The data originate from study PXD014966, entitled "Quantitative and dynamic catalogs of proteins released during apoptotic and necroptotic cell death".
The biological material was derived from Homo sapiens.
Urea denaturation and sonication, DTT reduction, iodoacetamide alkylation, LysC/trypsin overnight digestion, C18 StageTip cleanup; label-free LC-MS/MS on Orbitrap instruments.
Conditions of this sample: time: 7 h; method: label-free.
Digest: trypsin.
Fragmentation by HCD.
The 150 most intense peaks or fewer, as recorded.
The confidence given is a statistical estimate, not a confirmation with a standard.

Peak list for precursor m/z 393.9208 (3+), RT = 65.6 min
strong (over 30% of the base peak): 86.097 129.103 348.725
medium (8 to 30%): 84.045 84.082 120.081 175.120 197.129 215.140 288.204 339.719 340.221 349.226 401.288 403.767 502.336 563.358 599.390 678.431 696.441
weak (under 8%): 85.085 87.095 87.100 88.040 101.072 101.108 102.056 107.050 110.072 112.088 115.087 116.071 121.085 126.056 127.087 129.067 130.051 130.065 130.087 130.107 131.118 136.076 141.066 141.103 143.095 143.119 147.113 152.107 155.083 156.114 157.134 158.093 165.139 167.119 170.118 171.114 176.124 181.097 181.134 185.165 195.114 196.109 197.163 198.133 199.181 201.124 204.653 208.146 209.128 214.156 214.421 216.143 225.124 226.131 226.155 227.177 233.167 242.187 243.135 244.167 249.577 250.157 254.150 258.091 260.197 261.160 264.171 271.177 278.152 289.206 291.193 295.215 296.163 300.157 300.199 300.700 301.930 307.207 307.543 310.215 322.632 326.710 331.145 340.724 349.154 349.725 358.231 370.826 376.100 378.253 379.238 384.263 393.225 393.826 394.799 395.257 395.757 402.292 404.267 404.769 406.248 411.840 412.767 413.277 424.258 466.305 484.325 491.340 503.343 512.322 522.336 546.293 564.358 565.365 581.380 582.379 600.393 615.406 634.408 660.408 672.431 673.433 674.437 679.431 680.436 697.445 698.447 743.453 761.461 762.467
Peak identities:
ion	m/z
y1	175.12
y2	288.20
y3	401.29
y4	502.34
y5	599.39
y5^2	300.20
y6	696.44
y6^2	348.73
b2	243.14
y1-NH3	158.09
y2-NH3	271.18
y3-NH3	384.26
y4-H2O	484.33
y5-H2O	581.38
y5-H2O^2	291.19
y7-H2O^2	403.77
b2-H2O	225.12
b4-H2O	466.31
b5-H2O	563.36
b6-H2O	660.41
b7-H2O	761.46
a1	102.06
a2	215.14
int PP-CO	167.12
int PP	195.11
int LI-CO	199.18
int KP	226.16
int LI	227.18
int IK	242.19
int PPT-H2O	278.15
int PPT	296.16
int KPPT	424.26
E-H2O immonium	84.05
K-NH3 immonium	84.08
L/I immonium	86.10
K immonium	101.11
R-NH3 immonium	112.09
K-NH3 immonium+i	85.09
L/I immonium+i	87.10
y1+i	176.12
a2+i	216.14
y2+i	289.21
y5^2+i	300.70
y6^2+i	349.23
y6^2+2i	349.73
y3+i	402.29
y7-H2O^2+i	404.27
y7-H2O^2+2i	404.77
y4+i	503.34
b5-H2O+i	564.36
b5-H2O+2i	565.37
y5-H2O+i	582.38
y5+i	600.39
y6+i	697.45
y6+2i	698.45
b7-H2O+i	762.47
Leading candidate: ELIKPPTILR (near certain)
Monoisotopic mass: 1178.7387 Da | Precursor error: +1.6 ppm | Intensity explained: 59% | Backbone bonds with an ion: 7 of 9 | Precursor neutral mass: 1178.741 Da | Stretches of unproven order: E1-L2, I3-K4